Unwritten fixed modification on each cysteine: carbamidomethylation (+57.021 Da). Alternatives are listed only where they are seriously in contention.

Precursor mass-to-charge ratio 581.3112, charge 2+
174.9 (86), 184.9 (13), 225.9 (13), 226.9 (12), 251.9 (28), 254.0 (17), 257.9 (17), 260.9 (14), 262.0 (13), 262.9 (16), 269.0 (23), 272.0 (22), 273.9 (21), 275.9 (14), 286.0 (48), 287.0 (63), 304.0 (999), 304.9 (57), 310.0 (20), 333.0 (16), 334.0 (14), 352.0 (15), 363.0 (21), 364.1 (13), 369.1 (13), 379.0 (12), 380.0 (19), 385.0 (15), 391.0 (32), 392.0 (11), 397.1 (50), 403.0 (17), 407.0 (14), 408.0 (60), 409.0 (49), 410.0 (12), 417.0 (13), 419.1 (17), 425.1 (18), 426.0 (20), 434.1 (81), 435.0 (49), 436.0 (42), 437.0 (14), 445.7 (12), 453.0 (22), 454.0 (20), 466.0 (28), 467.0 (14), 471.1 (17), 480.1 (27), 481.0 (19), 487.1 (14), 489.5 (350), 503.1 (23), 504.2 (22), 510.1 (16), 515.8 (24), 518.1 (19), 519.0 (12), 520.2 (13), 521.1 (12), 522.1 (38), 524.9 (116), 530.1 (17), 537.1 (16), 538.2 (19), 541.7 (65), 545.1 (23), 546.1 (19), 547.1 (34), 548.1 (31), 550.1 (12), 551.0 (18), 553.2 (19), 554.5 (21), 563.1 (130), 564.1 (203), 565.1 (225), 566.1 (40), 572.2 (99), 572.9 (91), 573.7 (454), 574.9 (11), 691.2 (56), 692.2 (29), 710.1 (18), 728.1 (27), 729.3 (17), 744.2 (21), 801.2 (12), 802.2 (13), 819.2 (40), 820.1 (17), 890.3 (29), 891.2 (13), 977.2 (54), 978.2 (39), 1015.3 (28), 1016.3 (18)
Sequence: LASAQKETGEK (prob. 99%)
Elemental formula: C48H84N14O19
Precursor error: +3.6 ppm
Bond coverage: 8 of 10
Source protein: Acetyl-coenzyme A carboxylase carboxyl transferase subunit beta (accD, P0A9Q6)
Position in protein: 95-105
Taxon: Escherichia coli
Observed mass: 1160.608 Da
Order taken from the database: T8-E10
Fragment matches: y4 434.1 | y5 563.1 | y6 691.2 | y7 819.2 | y8 890.3 | y9 977.2 | y9++ 489.5 | y10++ 524.9 | b3 272.0 | b7 728.1 | b10 1015.3 | y5-H2O 545.1 | b5-H2O 453.0 | precursor-H2O++ 572.2 | precursor-NH3++ 572.9 | y6 isotope 692.2 | b7 isotope 729.3 | y7 isotope 820.1 | y8 isotope 891.2 | y9 isotope 978.2 | b10 isotope 1016.3

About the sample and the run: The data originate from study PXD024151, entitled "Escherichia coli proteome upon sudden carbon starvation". The biological material was derived from Escherichia coli. Sample details: material: cells. Proteins were digested with trypsin. Peptides were fragmented with CID and the spectra were recorded on LTQ Orbitrap Elite. Fragment masses are of low resolution, good to about 0.5 m/z.